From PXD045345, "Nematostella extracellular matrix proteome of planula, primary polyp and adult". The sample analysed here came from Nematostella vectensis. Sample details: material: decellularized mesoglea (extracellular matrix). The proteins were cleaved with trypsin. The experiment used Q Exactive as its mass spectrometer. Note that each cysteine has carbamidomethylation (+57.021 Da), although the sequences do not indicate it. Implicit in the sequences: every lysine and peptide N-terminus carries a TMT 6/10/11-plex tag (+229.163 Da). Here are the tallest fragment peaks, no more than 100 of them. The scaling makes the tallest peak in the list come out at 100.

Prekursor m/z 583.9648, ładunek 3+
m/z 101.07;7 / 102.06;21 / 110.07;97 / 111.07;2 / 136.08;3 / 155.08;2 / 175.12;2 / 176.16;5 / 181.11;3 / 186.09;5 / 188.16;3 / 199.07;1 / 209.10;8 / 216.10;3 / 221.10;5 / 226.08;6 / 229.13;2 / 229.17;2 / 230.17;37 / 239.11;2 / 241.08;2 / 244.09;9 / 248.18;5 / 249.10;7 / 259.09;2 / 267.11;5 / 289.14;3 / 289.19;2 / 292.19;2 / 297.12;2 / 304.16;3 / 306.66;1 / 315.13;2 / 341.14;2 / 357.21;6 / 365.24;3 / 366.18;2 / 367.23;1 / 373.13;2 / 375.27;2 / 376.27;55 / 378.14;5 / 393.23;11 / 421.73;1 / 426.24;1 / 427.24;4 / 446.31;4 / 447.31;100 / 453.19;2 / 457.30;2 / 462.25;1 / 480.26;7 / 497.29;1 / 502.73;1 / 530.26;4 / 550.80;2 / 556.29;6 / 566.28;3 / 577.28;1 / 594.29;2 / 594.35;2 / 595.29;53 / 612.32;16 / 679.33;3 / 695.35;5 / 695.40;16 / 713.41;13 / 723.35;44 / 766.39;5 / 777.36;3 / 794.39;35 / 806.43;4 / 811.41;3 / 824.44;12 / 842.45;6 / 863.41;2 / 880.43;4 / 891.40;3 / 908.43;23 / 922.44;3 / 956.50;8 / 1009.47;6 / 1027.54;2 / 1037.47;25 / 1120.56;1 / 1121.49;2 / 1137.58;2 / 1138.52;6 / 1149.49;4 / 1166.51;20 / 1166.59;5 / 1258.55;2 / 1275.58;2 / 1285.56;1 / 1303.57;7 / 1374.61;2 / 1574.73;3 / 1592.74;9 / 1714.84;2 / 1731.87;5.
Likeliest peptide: YSDQANEEHAK (0.99)
PTMs: only the fixed ones
Elemental formula: C69[13C]8H118N18[15N]2O26
Bond coverage: 10 of 10
Source protein: Uncharacterized protein (NEMVEDRAFT_v1g243073, A7S5V7)
Taxon: Nematostella vectensis
Neutral mass: 1748.873 Da
Annotation: 101.07 [imm. Q] | 102.06 [imm. E] | 110.07 [imm. H] | 111.07 [imm. H 13C] | 136.08 [imm. Y] | 181.11 [int HA-CO] | 186.09 [int AN] | 209.10 [int HA] | 216.10 [int DQ-CO] | 230.17 [whole tag] | 239.11 [int EH-CO] | 241.08 [int EE-H2O] | 244.09 [int DQ] | 249.10 [int EH-H2O] | 259.09 [int EE] | 267.11 [int EH] | 315.13 [int DQA] | 357.21 [y4++] | 365.24 [a1] | 373.13 [int NEE] | 376.27 [y1] | 393.23 [b1] | 421.73 [y5++] | 447.31 [y2] | 462.25 [b2-H2O] | 480.26 [b2] | 577.28 [b3-H2O] | 595.29 [b3] | 679.33 [y10++] | 695.35 [a4] | 695.40 [y4-H2O] | 713.41 [y4] | 723.35 [b4] | 766.39 [a5] | 777.36 [b5-NH3] | 794.39 [b5] | 824.44 [y5-H2O] | 842.45 [y5] | 880.43 [a6] | 891.40 [b6-NH3] | 908.43 [b6] | 956.50 [y6] | 1009.47 [a7] | 1027.54 [y7] | 1037.47 [b7] | 1137.58 [y8-H2O] | 1138.52 [a8] | 1149.49 [b8-NH3] | 1166.51 [b8] | 1275.58 [a9] | 1285.56 [b9-H2O] | 1303.57 [b9] | 1374.61 [b10]